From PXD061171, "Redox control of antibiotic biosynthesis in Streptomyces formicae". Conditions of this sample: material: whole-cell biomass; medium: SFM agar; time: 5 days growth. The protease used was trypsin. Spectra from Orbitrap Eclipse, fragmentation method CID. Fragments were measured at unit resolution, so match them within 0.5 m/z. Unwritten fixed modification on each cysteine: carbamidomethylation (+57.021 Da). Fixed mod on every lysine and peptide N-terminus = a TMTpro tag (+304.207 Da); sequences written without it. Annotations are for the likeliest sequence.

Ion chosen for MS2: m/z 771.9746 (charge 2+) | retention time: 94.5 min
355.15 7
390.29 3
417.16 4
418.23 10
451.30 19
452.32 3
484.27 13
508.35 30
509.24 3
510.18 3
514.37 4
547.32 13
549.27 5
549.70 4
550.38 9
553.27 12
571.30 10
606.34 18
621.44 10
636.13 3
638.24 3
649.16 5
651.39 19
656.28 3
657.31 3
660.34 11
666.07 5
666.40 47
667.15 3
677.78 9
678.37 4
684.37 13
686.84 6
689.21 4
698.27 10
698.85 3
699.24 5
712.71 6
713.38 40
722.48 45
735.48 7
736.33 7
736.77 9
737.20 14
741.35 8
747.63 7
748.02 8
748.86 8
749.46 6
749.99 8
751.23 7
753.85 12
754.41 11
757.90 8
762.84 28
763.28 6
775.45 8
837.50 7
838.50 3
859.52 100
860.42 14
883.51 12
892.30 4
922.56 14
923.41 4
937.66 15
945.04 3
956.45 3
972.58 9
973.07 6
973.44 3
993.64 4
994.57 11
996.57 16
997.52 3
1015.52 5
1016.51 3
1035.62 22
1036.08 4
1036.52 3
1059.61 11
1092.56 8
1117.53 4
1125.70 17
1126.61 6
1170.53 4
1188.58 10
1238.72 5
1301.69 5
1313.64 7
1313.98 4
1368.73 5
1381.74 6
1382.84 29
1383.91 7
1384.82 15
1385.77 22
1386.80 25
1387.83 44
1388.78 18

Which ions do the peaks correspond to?
508.35 [y2]; 762.84 [parent-H2O(2+)]; 1035.62 [b6]; 451.30 [y1]; 1125.70 [y7]; 996.57 [y6]; 922.56 [b5]; 547.32 [b2]; 883.51 [y5]; 660.34 [b3]; 621.44 [y3]; 418.23 [b1]; 775.45 [b4]; 1092.56 [b7]; 1126.61 [y7 iso1]; 923.41 [b5 iso1]; 997.52 [y6 iso1]; 452.32 [y1 iso1]; 390.29 [a1]; 509.24 [y2 iso1]

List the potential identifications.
{"LELDFLGK": 0.99}

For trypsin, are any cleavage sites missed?
No.

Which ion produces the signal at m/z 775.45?
Ion b4 is the peak at m/z 775.45: the first 4 residues (LELD), charge 1+.